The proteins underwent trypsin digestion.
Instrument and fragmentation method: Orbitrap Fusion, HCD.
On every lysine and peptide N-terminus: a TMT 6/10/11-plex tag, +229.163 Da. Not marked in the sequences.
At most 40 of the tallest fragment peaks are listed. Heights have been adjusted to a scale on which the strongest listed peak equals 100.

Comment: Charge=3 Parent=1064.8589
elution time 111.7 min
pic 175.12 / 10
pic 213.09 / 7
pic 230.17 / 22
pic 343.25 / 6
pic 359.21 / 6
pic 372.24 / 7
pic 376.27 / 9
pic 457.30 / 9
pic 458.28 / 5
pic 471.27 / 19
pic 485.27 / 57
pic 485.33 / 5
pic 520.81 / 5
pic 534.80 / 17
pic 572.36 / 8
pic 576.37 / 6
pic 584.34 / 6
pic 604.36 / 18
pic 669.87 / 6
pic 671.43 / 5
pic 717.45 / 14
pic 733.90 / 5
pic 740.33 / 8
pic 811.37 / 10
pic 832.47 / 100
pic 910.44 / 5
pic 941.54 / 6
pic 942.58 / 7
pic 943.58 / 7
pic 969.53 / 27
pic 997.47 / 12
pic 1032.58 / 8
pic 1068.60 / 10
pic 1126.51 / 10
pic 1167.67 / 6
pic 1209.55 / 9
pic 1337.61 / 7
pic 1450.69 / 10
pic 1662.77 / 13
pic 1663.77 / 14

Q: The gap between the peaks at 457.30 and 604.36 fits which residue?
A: Gap of 147.06 observed, consistent with residue mass 147.07 for phenylalanine (F).

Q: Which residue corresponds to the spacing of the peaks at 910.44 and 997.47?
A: The gap comes to 87.03. The residue that fits is serine (S), residue mass 87.03.

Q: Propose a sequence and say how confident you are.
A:
* LNFIDHVVGNQPDLQM(ox)ESVASWYER, 99%

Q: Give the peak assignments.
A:
m/z 832.47: b(5)
m/z 485.27: b(6)(2+)
m/z 969.53: b(6)
m/z 230.17: intact tag
m/z 604.36: b(3)
m/z 534.80: b(7)(2+)
m/z 717.45: b(4)
m/z 1663.77: y(14)-CH4SO+i
m/z 1662.77: y(14)-CH4SO
m/z 997.47: y(8)
m/z 811.37: y(6)
m/z 1450.69: y(12)-CH4SO
m/z 1068.60: b(7)
m/z 175.12: y(1)
m/z 1126.51: y(9)
m/z 457.30: b(2)
m/z 1209.55: y(10)-CH4SO
m/z 740.33: y(5)
m/z 1337.61: y(11)-CH4SO
m/z 213.09: PD internal
m/z 576.37: a(3)
m/z 1167.67: b(8)
m/z 584.34: b(8)(2+)
m/z 941.54: a(6)
m/z 669.87: b(10)(2+)
m/z 343.25: b(1)
m/z 733.90: b(11)(2+)
m/z 910.44: y(7)
Probably mixed in: AALSVLNESAPLLNEK, charge 2, m/z 1064.13; its peaks: b(2) 372.24, y(1) 376.27, b(3) 485.33, b(4) 572.36, b(5) 671.43, y(6) 942.58